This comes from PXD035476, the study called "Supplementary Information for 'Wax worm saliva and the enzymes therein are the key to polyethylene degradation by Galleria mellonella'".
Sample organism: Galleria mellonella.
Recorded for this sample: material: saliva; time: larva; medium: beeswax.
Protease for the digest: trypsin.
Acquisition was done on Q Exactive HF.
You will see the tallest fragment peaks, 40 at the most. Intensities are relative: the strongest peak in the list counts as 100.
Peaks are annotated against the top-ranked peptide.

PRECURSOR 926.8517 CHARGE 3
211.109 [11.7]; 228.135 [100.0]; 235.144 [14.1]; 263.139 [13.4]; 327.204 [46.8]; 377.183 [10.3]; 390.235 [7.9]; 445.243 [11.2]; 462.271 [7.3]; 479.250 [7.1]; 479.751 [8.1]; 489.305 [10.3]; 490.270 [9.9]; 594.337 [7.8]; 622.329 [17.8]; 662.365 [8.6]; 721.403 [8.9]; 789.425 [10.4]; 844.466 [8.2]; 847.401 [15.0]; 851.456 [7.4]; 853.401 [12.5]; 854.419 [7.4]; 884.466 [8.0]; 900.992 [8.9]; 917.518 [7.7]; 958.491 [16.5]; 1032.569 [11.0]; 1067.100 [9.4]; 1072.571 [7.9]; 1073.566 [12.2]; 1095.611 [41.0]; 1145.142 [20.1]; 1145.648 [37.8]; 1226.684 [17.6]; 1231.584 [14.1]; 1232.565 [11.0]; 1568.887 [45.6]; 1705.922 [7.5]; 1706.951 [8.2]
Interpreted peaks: y4 = 390.235 | y5 +V = 489.305 | y7 +HY = 789.425 | y11 = 1145.648 | y15 = 1568.887 | y16 +H = 1705.922 | y21^2 = 1067.100 | y22^2 +G = 1095.611 | y23^2 +V = 1145.142 | y24^2 +Y = 1226.684 | b2 +LN = 228.135 | b3 +V = 327.204 | b4 +Y = 490.270 | y16-H2O^2 = 844.466 | b2-NH3 = 211.109 | a4 = 462.271 | int VY-CO = 235.144 | int VY = 263.139 | int NVY = 377.183
Proposed sequence: LNVYVGGGSLIHPQVVLTAAHYVATAK
Conf.: very likely, 90%
Monoisotopic mass: 2777.5228 Da | Error: +3.8 ppm | Explained intensity: 66% | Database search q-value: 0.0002 | Species: Galleria mellonella